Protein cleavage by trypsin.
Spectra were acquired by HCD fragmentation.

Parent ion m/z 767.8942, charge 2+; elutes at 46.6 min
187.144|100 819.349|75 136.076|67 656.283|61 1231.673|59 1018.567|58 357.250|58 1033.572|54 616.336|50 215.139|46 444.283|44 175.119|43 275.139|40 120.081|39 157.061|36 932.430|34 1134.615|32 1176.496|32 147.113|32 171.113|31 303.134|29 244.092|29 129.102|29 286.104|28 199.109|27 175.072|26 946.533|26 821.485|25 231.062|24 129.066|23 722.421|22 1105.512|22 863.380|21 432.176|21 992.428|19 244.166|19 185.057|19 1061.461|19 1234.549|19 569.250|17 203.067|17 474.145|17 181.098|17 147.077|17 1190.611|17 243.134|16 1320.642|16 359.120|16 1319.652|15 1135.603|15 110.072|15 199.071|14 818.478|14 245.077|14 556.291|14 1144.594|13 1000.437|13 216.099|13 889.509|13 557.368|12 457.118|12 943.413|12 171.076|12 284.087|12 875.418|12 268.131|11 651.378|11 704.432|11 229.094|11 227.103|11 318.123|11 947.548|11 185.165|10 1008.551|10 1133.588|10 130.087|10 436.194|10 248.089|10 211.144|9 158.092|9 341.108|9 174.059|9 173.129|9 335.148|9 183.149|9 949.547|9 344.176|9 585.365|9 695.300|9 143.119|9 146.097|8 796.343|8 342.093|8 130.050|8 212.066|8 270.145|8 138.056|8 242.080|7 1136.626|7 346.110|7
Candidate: SSEPTSGANFLSPLK 0.99
Mods: none
Chemical formula: C67H107N17O24
Calculated mass: 1533.7675 Da
Precursor error: +4.1 ppm
Share of listed intensity explained: 28%
Cleavages seen: 12 of 14
Neutral mass: 1533.774 Da
Stretches of unproven order: P13-L14
Peak assignments: 120.081: F immonium; 129.102: y1-H2O; 130.087: y1-NH3; 147.077: a2; 147.113: y1; 157.061: b2-H2O; 175.072: b2; 216.099: internal SGA; 286.104: b3-H2O; 357.250: y3; 444.283: y4; 557.368: y5; 616.336: y12 2+; 704.432: y6; 818.478: y7; 889.509: y8; 946.533: y9; 1033.572: y10; 1134.615: y11; 1231.673: y12
Another precursor seems to contribute: DDQDELYSSFC[+57.0215]R (2+, m/z 767.81): 175.119: y1; 231.062: b2; 335.148: y2; 359.120: b3; 474.145: b4; 569.250: y4; 656.283: y5; 819.349: y6; 932.430: y7; 1176.496: y9